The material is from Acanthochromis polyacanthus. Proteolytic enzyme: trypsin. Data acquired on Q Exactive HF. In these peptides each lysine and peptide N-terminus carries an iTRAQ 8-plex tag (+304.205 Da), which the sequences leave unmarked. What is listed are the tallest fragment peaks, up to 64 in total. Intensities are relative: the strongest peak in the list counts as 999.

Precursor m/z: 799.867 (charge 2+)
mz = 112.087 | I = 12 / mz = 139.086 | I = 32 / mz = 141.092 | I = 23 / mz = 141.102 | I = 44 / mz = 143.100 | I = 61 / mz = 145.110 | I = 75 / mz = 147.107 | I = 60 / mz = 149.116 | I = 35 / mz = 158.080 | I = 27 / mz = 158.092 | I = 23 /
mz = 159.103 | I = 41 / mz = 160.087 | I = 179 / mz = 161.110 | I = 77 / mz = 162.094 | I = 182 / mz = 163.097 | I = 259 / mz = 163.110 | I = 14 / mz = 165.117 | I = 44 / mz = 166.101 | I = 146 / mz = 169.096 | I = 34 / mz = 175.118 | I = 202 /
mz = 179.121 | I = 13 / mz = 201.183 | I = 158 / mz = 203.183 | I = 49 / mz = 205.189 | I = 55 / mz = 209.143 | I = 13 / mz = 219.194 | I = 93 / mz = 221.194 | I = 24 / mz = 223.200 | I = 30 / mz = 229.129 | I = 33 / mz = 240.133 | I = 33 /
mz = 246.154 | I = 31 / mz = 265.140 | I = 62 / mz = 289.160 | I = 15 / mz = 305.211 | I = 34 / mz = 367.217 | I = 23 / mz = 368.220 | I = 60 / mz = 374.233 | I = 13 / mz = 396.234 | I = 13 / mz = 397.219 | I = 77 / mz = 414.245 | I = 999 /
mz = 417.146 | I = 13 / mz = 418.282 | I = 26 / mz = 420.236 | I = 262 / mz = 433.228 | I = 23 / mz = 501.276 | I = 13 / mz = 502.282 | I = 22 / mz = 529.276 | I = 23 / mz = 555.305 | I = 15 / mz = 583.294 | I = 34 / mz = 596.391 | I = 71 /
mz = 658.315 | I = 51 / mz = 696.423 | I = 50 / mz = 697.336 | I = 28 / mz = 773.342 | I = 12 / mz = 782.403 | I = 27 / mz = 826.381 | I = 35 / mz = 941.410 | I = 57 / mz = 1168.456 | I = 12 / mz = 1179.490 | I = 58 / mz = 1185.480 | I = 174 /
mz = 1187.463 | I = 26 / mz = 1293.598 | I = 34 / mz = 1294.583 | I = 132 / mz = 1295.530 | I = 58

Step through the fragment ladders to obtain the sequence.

A neutral mass of 1597.719 Da follows from the precursor at m/z 799.867 with charge 2+.

In the y series, reading runs from the C-terminus and begins at water plus a proton (19.018):
y1 175.118: +156.100 = R
y2 246.154: +71.036 = A
y4 414.245: +168.091 = a mass that would fit A + P
y5 529.276: +115.031 = D
y6 658.315: +129.039 = E
y7 773.342: +115.027 = D
y 1179.490: +406.148 = a gap that this step does not resolve
What remains between the final y ion and the whole peptide (MH+)? 419.24 = D with the terminal +304.21

b series, reading in from the N-terminus, initial value a proton (1.007):
b1 420.236: +419.229 = D with the terminal +304.21
b2 583.294: +163.058 = Y
b3 697.336: +114.042 = N
b4 826.381: +129.045 = E
b5 941.410: +115.029 = D
b7 1185.480: +244.070 = a mass that would fit D + E, or M(+15.99) + P

From these steps alone: DYNEDED(168.091 Da)AR.

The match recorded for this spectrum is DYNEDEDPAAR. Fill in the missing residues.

Gap 168.091 -> PA (168.090)
The peptide's calculated mass is 1597.716 Da.

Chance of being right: 0.99
Assignments:
m/z 112.087: Imm-R-NH3
m/z 141.102: int. PA-CO
m/z 158.092: y1-NH3
m/z 169.096: int. PA
m/z 175.118: y1
m/z 229.129: y2-NH3
m/z 240.133: int. PAA
m/z 246.154: y2
m/z 265.140: y5(2+)
m/z 305.211: intact tag
m/z 396.234: y4-H2O
m/z 397.219: y4-NH3
m/z 414.245: y4
m/z 420.236: b1
m/z 529.276: y5
m/z 555.305: a2
m/z 583.294: b2
m/z 658.315: y6
m/z 697.336: b3
m/z 773.342: y7
m/z 826.381: b4
m/z 941.410: b5
m/z 1168.456: b7-NH3
m/z 1179.490: y10
m/z 1185.480: b7